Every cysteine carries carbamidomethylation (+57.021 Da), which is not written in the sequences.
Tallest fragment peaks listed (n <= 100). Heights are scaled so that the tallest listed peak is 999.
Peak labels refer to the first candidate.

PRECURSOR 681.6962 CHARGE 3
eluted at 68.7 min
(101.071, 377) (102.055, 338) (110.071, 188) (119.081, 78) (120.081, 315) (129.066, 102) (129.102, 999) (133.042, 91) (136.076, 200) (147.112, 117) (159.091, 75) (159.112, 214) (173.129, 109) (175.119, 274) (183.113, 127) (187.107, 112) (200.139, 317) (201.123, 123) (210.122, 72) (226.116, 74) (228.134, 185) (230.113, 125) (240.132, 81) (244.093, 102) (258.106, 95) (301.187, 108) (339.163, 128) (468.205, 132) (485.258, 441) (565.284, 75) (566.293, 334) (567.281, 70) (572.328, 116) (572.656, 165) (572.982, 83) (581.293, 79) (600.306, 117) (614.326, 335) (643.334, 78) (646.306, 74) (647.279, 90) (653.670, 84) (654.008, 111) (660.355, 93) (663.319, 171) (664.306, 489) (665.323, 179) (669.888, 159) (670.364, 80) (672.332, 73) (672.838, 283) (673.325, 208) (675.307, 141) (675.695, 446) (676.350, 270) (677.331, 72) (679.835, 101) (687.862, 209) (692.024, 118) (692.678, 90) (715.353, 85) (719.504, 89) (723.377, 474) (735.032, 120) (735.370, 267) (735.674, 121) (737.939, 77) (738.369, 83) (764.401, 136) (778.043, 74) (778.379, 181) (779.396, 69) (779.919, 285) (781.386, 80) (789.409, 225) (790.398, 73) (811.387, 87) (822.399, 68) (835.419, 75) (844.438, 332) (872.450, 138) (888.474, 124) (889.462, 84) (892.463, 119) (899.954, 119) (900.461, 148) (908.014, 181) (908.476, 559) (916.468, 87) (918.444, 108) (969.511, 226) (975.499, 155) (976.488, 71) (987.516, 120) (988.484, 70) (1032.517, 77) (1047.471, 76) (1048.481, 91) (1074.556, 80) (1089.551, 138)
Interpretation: no confident match

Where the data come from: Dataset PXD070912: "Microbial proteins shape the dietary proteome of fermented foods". Sample details: material: tempeh; extract: SDS lysate, S-Trap tryptic peptides. The protein sample was treated with trypsin for digestion. Spectra from Orbitrap Exploris 480, fragmentation method HCD.